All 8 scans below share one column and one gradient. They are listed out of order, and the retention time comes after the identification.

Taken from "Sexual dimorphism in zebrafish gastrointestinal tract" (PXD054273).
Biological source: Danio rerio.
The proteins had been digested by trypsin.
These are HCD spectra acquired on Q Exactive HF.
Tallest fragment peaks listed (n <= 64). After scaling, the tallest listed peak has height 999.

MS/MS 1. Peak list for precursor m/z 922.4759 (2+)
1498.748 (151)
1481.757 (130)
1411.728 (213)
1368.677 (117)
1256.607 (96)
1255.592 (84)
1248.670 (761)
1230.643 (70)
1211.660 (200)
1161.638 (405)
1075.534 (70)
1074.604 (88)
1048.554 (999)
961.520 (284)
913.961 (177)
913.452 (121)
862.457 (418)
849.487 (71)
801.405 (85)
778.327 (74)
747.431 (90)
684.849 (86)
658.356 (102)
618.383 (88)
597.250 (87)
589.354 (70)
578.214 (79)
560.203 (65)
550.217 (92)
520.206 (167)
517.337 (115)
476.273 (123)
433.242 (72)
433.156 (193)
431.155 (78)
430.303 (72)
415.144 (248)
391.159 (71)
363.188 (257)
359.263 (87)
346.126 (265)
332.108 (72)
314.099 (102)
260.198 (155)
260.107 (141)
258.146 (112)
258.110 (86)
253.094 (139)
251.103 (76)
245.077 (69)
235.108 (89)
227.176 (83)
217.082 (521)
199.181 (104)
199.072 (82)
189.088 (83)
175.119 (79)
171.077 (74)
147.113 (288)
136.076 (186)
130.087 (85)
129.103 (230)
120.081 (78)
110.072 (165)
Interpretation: DFQEIHDKLEIISEK
Match probability: 99%
Peak labels:
147.113,y1+
363.188,y3+
129.103,y1-H2O+
1211.660,y10+
913.961,p-NH3++
520.206,b4+
110.072,immonium H
1481.757,b12+
476.273,y4+
913.452,p-H2O++
1368.677,b11+
258.146,y2-H2O+
235.108,a2+
1074.604,y9+
684.849,b11++
130.087,y1-NH3+
1255.592,b10+
120.081,immonium F
391.159,b3+
589.354,y5+
Looks chimeric with: TDESYSLSVDETSAVLK, charge 2, m/z 922.45; its peaks: b2+ 217.082, y2+ 260.198, b3+ 346.126, y3+ 359.263, y4+ 430.303, b4+ 433.156, y5+ 517.337, y6+ 618.383, y9+ 961.520, y10+ 1048.554, y11+ 1161.638, y12+ 1248.670, y13+ 1411.728
tR = 61.1 min

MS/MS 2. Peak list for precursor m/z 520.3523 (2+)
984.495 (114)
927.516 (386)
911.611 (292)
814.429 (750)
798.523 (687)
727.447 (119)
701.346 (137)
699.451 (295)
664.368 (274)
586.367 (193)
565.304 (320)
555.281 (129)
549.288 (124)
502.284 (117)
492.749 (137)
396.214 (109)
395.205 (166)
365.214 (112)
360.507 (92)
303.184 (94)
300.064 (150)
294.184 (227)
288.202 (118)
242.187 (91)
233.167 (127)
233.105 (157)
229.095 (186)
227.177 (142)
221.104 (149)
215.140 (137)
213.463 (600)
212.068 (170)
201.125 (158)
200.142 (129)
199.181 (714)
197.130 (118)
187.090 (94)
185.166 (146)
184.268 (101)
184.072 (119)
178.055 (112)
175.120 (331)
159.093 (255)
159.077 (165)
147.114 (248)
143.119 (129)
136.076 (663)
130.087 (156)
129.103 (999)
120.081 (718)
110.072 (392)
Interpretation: KLVLQLGLR
Match probability: 99%
Peak labels:
798.523,y7+
175.120,y1+
699.451,y6+
911.611,y8+
586.367,y5+
288.202,y2+
242.187,b2+
tR = 46.6 min

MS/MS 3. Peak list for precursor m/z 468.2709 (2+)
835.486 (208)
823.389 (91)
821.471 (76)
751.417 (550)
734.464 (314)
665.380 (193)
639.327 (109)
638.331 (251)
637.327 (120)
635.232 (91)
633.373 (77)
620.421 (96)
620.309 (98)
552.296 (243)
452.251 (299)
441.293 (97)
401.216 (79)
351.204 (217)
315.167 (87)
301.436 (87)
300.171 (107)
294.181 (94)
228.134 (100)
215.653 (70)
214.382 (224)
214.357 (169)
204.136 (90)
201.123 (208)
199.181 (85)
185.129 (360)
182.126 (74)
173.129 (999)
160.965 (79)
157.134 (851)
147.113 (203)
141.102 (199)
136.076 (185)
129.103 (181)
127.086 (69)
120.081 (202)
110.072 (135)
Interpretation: AILWTFGK
Match probability: 99%
Peak labels:
157.134,a2+
751.417,y6+
185.129,b2+
452.251,y4+
638.331,y5+
351.204,y3+
147.113,y1+
120.081,immonium F
129.103,y1-H2O+
204.136,y2+
401.216,internal LWT
tR = 65.6 min

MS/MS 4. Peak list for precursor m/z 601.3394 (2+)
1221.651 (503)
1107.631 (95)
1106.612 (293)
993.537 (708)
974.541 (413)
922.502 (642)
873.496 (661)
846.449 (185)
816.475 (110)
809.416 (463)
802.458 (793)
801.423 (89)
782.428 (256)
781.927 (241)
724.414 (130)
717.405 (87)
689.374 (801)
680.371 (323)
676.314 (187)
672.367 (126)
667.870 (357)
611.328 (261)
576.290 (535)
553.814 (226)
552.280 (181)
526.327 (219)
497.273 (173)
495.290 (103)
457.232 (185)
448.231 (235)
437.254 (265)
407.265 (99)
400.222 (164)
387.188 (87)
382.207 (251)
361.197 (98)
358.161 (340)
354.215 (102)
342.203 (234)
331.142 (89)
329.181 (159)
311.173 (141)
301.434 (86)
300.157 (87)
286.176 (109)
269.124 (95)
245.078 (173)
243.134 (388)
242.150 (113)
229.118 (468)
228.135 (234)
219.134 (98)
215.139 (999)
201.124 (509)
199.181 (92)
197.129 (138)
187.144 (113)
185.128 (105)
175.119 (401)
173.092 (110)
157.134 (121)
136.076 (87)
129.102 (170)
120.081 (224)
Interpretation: GGLTALLQSWR
Match probability: 99%
Peak labels:
689.374,y5+
802.458,y6+
873.496,y7+
576.290,y4+
974.541,y8+
175.119,y1+
437.254,y7++
382.207,b5-H2O+
448.231,y3+
228.135,b3+
400.222,b5+
329.181,b4+
311.173,b4-H2O+
286.176,internal LTA
495.290,b6-H2O+
361.197,y2+
Looks chimeric with: LEDLLDLALEKDYVR, charge 3, m/z 602.33; its peaks: b2+ 243.134, b3+ 358.161, y4+ 552.280, y5+ 680.371, y6+ 809.416, y7+ 922.502, y8+ 993.537, y10+ 1221.651
tR = 72.5 min

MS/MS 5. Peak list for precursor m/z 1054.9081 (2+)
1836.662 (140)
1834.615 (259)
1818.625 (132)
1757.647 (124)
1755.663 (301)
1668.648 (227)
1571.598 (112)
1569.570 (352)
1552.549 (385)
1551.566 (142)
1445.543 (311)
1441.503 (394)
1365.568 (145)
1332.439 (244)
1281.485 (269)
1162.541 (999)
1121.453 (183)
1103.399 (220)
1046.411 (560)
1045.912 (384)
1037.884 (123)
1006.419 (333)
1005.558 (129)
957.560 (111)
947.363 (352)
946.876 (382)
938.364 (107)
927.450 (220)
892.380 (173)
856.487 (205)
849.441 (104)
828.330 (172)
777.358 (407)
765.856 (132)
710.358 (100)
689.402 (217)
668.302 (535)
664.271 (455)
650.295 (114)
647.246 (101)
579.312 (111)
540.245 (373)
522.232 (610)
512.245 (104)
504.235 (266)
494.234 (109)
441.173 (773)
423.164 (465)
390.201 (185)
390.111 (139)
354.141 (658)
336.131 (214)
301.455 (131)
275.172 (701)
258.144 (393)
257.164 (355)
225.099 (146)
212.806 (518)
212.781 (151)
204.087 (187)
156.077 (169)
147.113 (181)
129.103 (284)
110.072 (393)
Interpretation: TDHSVQC[Carbamidomethyl]C[Carbamidomethyl]DNDLC[Carbamidomethyl]NDQK
Match probability: 99%
Peak labels:
441.173,b4+
275.172,y2+
354.141,b3+
522.232,b5-H2O+
1046.411,p-NH3++
668.302,b6+
423.164,b4-H2O+
664.271,y5+
777.358,y6+
1441.503,y11+
110.072,immonium H
258.144,y2-NH3+
1552.549,y12-NH3+
1045.912,p-H2O++
946.876,y15++
540.245,b5+
1569.570,y12+
1006.419,y8+
1445.543,b12+
1755.663,y14+
129.103,y1-H2O+
1281.485,y10+
504.235,y4+
1834.615,b15+
1332.439,b11+
1668.648,y13+
1103.399,b9+
336.131,b3-H2O+
390.201,y3+
1121.453,y9+
147.113,y1+
892.380,y7+
828.330,b7+
225.099,internal HS
1551.566,y12-H2O+
390.111,internal C[Carbamidomethyl]DN
650.295,b6-H2O+
938.364,y15-NH3++
512.245,a5+
647.246,y5-NH3+
tR = 11.6 min

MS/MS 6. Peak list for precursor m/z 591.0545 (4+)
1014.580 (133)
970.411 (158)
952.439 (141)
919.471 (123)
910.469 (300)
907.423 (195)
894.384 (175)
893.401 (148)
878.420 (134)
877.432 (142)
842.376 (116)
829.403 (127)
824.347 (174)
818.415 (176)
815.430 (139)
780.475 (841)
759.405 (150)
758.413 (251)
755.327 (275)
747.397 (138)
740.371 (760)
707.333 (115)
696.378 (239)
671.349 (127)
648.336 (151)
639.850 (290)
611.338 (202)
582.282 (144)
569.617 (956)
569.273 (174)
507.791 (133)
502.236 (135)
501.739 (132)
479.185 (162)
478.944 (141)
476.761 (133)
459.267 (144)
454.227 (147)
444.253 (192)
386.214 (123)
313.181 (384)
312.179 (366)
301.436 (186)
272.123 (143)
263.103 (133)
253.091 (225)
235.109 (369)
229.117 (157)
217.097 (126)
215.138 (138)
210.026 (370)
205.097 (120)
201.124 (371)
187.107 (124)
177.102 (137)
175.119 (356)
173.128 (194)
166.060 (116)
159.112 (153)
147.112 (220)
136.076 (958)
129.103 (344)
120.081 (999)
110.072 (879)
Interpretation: DHPELYSQIYTPHPVVVPGGR
Match probability: 99%
Peak labels:
136.076,immonium Y
110.072,immonium H
780.475,y8+
175.119,y1+
639.850,y12++
755.327,b6+
696.378,y13++
253.091,b2+
824.347,b7-H2O+
479.185,b4+
970.411,b8+
459.267,y9++
507.791,y10++
1014.580,y10+
671.349,y18+++
386.214,y4+
842.376,b7+
tR = 56.9 min

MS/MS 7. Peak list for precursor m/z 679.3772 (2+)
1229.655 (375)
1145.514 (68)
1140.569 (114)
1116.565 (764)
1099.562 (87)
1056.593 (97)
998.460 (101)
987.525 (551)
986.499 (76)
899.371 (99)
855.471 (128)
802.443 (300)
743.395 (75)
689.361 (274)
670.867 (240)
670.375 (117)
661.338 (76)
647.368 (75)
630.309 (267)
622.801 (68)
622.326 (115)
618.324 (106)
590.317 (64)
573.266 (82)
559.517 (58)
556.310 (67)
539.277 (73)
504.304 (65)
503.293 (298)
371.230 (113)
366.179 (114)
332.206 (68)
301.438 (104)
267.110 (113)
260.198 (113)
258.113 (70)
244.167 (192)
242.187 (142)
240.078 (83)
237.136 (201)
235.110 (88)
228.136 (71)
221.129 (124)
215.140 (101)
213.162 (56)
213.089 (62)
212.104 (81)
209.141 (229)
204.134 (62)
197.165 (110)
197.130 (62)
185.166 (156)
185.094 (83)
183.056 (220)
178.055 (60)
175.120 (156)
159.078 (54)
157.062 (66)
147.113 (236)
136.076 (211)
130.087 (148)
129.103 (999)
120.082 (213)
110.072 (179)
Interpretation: KLEGQLADLQSR
Match probability: 99%
Peak labels:
1116.565,y10+
987.525,y9+
1229.655,y11+
802.443,y7+
503.293,y4+
689.361,y6+
670.867,p-NH3++
175.120,y1+
242.187,b2+
855.471,b8+
670.375,p-H2O++
371.230,b3+
618.324,y5+
539.277,b5-NH3+
556.310,b5+
tR = 26.2 min

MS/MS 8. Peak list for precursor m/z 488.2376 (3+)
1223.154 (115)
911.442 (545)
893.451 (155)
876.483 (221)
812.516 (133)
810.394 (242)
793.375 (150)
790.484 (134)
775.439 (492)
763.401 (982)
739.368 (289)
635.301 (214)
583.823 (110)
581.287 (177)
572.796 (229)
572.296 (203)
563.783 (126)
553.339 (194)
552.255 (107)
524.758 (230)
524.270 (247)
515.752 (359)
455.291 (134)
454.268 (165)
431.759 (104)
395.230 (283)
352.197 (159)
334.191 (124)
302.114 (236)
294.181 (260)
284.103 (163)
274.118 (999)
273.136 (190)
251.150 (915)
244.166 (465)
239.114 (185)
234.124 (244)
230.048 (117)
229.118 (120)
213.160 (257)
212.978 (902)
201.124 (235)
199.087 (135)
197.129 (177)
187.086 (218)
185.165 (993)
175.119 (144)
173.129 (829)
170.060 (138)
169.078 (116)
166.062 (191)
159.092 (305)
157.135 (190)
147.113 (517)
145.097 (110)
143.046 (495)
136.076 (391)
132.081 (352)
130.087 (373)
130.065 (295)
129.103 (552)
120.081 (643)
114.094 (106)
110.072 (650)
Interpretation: DWLHTASQETFK
Match probability: 99%
Peak labels:
274.118,a2+
110.072,immonium H
120.081,immonium F
129.103,y1-H2O+
911.442,y8+
147.113,y1+
130.087,y1-NH3+
515.752,y9-H2O++
159.092,immonium W
739.368,y6+
395.230,y3+
294.181,y2+
524.270,y4+
810.394,y7+
302.114,b2+
524.758,y9++
572.796,y10-NH3++
635.301,b5-H2O+
572.296,y10-H2O++
581.287,y10++
284.103,b2-H2O+
352.197,internal LHT
893.451,y8-H2O+
793.375,b7-H2O+
552.255,b4+
tR = 55.5 min